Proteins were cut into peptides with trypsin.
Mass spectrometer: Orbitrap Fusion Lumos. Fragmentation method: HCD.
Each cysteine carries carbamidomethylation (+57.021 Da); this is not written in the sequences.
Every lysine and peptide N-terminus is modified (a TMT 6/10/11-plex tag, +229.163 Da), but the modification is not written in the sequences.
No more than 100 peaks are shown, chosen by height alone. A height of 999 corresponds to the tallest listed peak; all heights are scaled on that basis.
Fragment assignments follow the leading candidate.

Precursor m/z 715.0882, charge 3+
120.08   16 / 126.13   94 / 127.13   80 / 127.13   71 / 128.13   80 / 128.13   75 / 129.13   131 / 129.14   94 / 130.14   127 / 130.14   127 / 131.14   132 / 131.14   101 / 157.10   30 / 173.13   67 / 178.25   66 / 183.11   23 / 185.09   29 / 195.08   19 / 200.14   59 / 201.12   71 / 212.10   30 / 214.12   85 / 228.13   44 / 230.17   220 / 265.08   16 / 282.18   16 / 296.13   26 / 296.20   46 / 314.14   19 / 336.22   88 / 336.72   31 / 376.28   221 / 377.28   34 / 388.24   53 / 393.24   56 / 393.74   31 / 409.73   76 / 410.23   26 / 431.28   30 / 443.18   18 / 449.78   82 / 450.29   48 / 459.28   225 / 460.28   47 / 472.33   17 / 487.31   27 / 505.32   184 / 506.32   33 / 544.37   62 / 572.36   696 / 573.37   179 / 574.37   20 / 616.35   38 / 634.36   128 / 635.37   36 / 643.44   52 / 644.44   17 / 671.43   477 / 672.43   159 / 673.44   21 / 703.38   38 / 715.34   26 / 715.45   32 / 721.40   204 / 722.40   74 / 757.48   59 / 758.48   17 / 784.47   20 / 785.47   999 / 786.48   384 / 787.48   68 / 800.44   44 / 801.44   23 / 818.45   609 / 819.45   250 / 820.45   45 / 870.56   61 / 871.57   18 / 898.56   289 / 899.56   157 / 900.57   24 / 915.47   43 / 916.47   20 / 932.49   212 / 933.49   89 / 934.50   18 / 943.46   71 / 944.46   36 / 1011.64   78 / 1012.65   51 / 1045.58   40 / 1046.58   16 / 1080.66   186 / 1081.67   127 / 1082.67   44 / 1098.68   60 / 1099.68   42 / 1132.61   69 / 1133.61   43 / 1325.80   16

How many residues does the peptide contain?
It has 16 residues.

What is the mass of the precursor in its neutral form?
(m/z − 1.00728) × 3 = 2142.243 Da.

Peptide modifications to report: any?
No, there is none to report.

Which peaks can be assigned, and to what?
376.28: y1, 505.32: y2, 634.36: y3, 721.40: y4, 818.45: y5, 409.73: y5 2+, 932.49: y6, 1045.58: y7, 1132.61: y8, 388.24: b2, 459.28: b3, 572.36: b4, 671.43: b5, 785.47: b6, 898.56: b7, 1011.64: b8, 1098.68: b9, 1325.80: b11, 487.31: y2-H2O, 616.35: y3-H2O, 703.38: y4-H2O, 800.44: y5-H2O, 915.47: y6-NH3, 1080.66: b9-H2O, 431.28: a3, 544.37: a4, 643.44: a5, 757.48: a6, 870.56: a7, 157.10: PS-CO internal, 173.13: LS-CO internal, 183.11: LS-H2O internal, 185.09: PS internal, 200.14: NL-CO internal, 201.12: LS internal, 212.10: NP internal, 214.12: VN internal, 228.13: NL internal, 296.13: PSE-H2O internal, 314.14: PSE internal, 443.18: PSEE internal, 230.17: intact tag, 126.13: tag reporter, 127.13: tag reporter, 127.13: tag reporter, 128.13: tag reporter, 128.13: tag reporter, 129.13: tag reporter, 129.14: tag reporter, 130.14: tag reporter, 130.14: tag reporter, 131.14: tag reporter, 131.14: tag reporter, 377.28: y1 isotope, 410.23: y5 2+ isotope, 460.28: b3 isotope, 506.32: y2 isotope, 573.37: b4 isotope, 574.37: b4 2nd isotope, 635.37: y3 isotope, 644.44: a5 isotope, 672.43: b5 isotope, 673.44: b5 2nd isotope, 722.40: y4 isotope, 758.48: a6 isotope, 786.48: b6 isotope, 787.48: b6 2nd isotope, 801.44: y5-H2O isotope, 819.45: y5 isotope, 820.45: y5 2nd isotope, 871.57: a7 isotope, 899.56: b7 isotope, 900.57: b7 2nd isotope, 916.47: y6-NH3 isotope, 933.49: y6 isotope, 934.50: y6 2nd isotope, 1012.65: b8 isotope, 1046.58: y7 isotope, 1081.67: b9-H2O isotope, 1082.67: b9-H2O 2nd isotope, 1099.68: b9 isotope, 1133.61: y8 isotope

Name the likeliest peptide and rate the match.
GTALVNLLSINPSEEK
Est. probability: 99%
Runners-up: none found